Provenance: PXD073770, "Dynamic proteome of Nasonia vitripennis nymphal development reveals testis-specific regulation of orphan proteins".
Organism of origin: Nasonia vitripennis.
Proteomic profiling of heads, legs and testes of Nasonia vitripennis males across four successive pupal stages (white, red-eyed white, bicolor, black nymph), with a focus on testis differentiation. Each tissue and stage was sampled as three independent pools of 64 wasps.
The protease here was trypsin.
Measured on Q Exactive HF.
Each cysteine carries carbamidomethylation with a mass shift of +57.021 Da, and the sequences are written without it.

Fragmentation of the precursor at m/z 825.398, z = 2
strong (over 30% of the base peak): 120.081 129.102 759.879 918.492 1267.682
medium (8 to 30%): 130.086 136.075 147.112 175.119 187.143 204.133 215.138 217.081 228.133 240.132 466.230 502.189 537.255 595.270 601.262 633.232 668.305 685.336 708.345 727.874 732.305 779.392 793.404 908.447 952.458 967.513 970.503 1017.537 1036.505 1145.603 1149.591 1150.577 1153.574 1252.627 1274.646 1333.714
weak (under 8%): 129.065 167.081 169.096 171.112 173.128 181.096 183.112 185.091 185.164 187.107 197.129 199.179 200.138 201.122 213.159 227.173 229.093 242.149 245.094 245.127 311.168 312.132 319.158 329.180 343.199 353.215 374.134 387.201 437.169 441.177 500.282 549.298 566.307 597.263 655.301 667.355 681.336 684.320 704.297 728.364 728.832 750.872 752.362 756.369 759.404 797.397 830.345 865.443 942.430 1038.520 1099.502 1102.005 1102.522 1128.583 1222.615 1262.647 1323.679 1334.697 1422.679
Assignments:
147.112: y1+
204.133: y2+
319.158: y3+
466.230: y4+
595.270: y5+
708.345: y6+
918.492: y8+
1017.537: y9+
1145.603: y10+
1274.646: y11+
759.879: y13++
633.232: b5+
732.305: b6+
942.430: b8+
129.102: y1-H2O+
130.086: y1-NH3+
187.107: y2-NH3+
500.282: y9-H2O++
1128.583: y10-NH3+
727.874: y13-CH4SO++
750.872: y13-H2O++
441.177: b4-CH4SO+
668.305: b6-CH4SO+
1038.520: b9-NH3+
374.134: int(PM(ox)E)
601.262: int(PM(ox)EQV)
120.081: F immonium
Matches:
- MPM(ox)EQVPILEFDGK (60%)
- M(ox)PMEQVPILEFDGK (40%)
Protein match: glutathione transferase (100116992, K7J2N2); Neutral mass: 1648.781 Da